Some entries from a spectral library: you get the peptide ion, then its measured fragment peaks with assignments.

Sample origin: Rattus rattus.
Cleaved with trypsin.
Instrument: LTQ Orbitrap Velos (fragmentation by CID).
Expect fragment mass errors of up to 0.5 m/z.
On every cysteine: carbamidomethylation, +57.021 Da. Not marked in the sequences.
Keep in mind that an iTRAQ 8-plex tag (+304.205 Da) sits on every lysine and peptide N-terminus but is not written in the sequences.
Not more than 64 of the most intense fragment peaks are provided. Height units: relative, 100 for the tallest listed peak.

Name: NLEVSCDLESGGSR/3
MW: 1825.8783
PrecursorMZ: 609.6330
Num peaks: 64
221.12 6
267.11 21
281.11 10
319.29 6 y3
355.15 100
358.33 6
363.23 7
376.28 16 y4
380.95 10
400.36 9
415.25 7
419.34 11 b1
424.41 9 b5++
445.25 7 y5-H2O
451.35 9
463.30 42 y5
464.31 7 y5 isotope
516.42 7
525.40 8 y10-H2O++
532.35 15 b2
533.35 6 b2 isotope
534.37 7 y10++
552.79 9 b7-H2O++
556.17 7
561.57 9 b7++
562.25 6
565.48 6
566.30 5
573.32 8
574.29 36
575.24 13
576.20 7
577.02 35
582.84 31
583.78 13
618.43 8 b8++
661.26 34 b3
662.31 17 b3 isotope
663.28 5
664.22 7
669.26 6
682.58 11
683.30 15 b9++
705.22 10 y7
713.44 8
714.44 6
717.35 5 b10-H2O++
726.10 9
726.72 15 b10++
728.20 5
729.33 17
741.99 6
745.85 12 b11-H2O++
753.18 6
760.23 46 b4
761.26 11 b4 isotope
783.73 5
802.16 7
820.20 9 y8
827.29 7
847.20 13
848.29 12
1122.11 8
1122.97 10
Match probability: 0.99

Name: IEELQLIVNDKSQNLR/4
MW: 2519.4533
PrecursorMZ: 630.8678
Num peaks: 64
219.30 5
242.29 4
305.28 4
338.67 4
395.44 15 b4++
402.35 7 y3
418.39 17 b1
419.38 4 b1 isotope
451.43 9
459.30 7
459.95 5
498.02 6
515.95 61 b6++
517.30 15
518.44 4
525.42 8 y6++
530.33 5 y4
531.34 5
535.53 8 y11+++
547.34 12 b2
548.40 4 b2 isotope
566.47 5
572.49 42
578.42 10 y12+++
583.05 15 y7++
602.56 4
640.04 41 y8++
664.72 4
675.48 3
676.43 50 b3
677.45 14 b3 isotope
678.52 4
680.88 8
681.68 5
689.67 100 y9++
690.48 11
707.45 4
736.91 5
737.73 7
739.82 7
746.18 95 y10++
747.10 12
783.17 12
789.54 15 b4
790.54 4 b4 isotope
793.89 5
794.64 5
802.77 71 y11++
803.62 6
804.46 7
805.48 7
806.58 4
857.90 4
858.53 5
866.86 27 y12++
867.62 6
917.62 47 b5
918.60 21 b5 isotope
919.60 5
971.70 4
972.60 3
1030.72 28 b6
1031.69 11
1143.81 6 b7
Match probability: 0.99

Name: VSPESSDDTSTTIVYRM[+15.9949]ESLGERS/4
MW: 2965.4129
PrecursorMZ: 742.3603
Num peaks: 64
404.39 52 b1
405.38 10 b1 isotope
448.32 24 y4
473.38 25 b2-H2O
491.35 60 b2
492.36 11 b2 isotope
540.95 14 y9++
561.22 12 y5
602.93 17
611.86 47
612.92 9
622.42 48 y10++
637.05 9
646.42 17
648.34 9 y6
671.94 64 y11++
672.88 11
687.86 9
696.23 21
696.90 23
717.30 37 b4
718.24 11 b4 isotope
773.68 10
778.70 28
779.52 30
796.85 12
802.85 17
803.68 22
804.32 26
808.03 12
814.15 32
819.79 13
820.47 39
826.32 100 y22+++
829.43 51 y14++
830.35 12
834.45 25
843.24 9
848.94 13
849.61 10
854.94 72
855.67 23
859.28 10
862.05 11
862.78 16 b14++
863.93 9
872.91 65 y15++
873.86 20
923.12 15
923.83 27 y16++
954.63 57 b23+++
962.88 14
971.47 13
972.36 15
980.58 22
981.40 55 y17++
1029.34 14
1038.31 32 y18++
1039.21 13
1081.83 18
1082.66 10
1107.67 15
1125.35 21
1126.10 14
Match probability: 0.99